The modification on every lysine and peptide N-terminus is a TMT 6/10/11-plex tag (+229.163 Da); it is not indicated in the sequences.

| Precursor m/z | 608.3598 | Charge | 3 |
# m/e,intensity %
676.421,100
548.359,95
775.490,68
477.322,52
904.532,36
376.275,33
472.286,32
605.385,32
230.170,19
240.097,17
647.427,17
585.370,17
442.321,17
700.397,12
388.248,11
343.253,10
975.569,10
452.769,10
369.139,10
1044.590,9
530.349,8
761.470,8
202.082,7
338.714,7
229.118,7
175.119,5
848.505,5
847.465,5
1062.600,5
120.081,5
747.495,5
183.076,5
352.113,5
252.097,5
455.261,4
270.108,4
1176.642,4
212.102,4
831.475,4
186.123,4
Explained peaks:
376.275 y1 +K
477.322 y2 +T
548.359 y3 +A
647.427 y4 +V
761.470 y5 +N
848.505 y6 +S
343.253 b1 +L
442.321 b2 +V
605.385 b3 +Y
676.421 b4 +A
775.490 b5 +V
904.532 b6 +E
975.569 b7 +A
1062.600 b8 +S
1176.642 b9 +N
530.349 y3-H2O
831.475 y6-NH3
1044.590 b8-H2O
747.495 a5
202.082 internal-SN
229.118 internal-VE
230.170 intact tag
Assignment: LVYAVEASNVATK, probability 99%
PTMs: only the fixed ones | Elemental formula: C77[13C]8H141N17[15N]2O24 | Precursor mass error: -1.7 ppm | Share of listed intensity explained: 77% | Source protein: type I protein arginine methyltransferase (Art8, Q8SX32) | Position in protein: 65-77 | Precursor neutral mass: 1822.058 Da | Stretches of unproven order: none

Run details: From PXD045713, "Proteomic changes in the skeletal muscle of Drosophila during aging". The material is from Drosophila melanogaster. Conditions of this sample: run type: fraction series; strain: w1118; material: thorax (skeletal muscle), male; mixed conditions: age 1 week and 8 weeks; fraction: 4. The protease here was trypsin. Spectra from Orbitrap Fusion, fragmentation method HCD.